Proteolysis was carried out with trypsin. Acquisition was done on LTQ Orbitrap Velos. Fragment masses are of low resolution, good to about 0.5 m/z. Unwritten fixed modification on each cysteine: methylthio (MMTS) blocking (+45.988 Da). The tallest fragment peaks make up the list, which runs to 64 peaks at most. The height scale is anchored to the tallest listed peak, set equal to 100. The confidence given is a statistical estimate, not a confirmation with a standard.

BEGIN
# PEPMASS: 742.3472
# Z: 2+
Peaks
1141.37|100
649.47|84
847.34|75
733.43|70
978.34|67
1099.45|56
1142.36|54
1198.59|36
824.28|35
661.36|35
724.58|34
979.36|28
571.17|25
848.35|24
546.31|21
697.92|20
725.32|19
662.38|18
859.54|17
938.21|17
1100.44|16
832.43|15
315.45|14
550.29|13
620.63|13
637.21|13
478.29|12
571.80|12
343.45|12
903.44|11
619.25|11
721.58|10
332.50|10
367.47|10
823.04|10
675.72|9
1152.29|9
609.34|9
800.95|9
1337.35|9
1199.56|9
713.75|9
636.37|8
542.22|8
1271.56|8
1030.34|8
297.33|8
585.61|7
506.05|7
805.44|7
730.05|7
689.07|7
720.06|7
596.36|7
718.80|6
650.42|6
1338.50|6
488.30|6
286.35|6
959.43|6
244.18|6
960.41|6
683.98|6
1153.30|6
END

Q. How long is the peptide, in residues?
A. A total of 13 residues.

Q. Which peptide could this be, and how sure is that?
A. {"GEGVYMWDVDGKK": "99%"}

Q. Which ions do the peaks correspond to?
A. 244.18 -> b3; 488.30 -> b5-H2O; 506.05 -> b5; 546.31 -> y5; 571.17 -> y9++; 619.25 -> b6-H2O; 620.63 -> y10++; 637.21 -> b6; 649.47 -> y11++; 661.36 -> y6; 662.38 -> y6 isotope; 713.75 -> y12++; 733.43 -> p-H2O++; 823.04 -> b7; 847.34 -> y7; 848.35 -> y7 isotope; 938.21 -> b8; 978.34 -> y8; 979.36 -> y8 isotope; 1141.37 -> y9; 1142.36 -> y9 isotope; 1152.29 -> b10; 1153.30 -> b10 isotope; 1337.35 -> b12; 1338.50 -> b12 isotope